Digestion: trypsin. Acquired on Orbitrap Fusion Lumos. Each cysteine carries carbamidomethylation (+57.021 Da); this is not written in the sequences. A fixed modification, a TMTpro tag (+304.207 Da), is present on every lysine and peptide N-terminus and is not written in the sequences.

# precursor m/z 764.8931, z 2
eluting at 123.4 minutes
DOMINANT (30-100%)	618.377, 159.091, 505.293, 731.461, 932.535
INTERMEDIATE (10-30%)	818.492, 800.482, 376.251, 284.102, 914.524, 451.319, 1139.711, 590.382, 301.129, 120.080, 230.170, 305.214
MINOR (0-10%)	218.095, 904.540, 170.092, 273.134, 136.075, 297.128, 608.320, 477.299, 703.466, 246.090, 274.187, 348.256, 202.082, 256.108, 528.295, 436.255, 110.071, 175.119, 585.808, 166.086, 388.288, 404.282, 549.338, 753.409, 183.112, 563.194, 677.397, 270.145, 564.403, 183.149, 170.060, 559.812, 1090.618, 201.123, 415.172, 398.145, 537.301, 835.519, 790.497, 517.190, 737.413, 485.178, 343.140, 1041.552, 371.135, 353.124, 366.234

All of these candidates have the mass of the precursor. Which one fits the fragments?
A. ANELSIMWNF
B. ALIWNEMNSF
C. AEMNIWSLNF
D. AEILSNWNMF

Final answer: D, AEILSNWNMF.

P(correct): 99%
Ion assignments:
166.09 y1
297.13 y2
376.25 b1
505.29 b2
618.38 b3
731.46 b4
818.49 b5
932.54 b6
800.48 b5-H2O
914.52 b6-H2O
348.26 a1
477.30 a2
590.38 a3
703.47 a4
790.50 a5
904.54 a6
183.11 LS-H2O internal
201.12 LS internal
202.08 SN internal
218.10 NM-CO internal
246.09 NM internal
273.13 NW-CO internal
301.13 NW internal
415.17 NWN internal
120.08 imm. F
159.09 imm. W
305.21 cleaved tag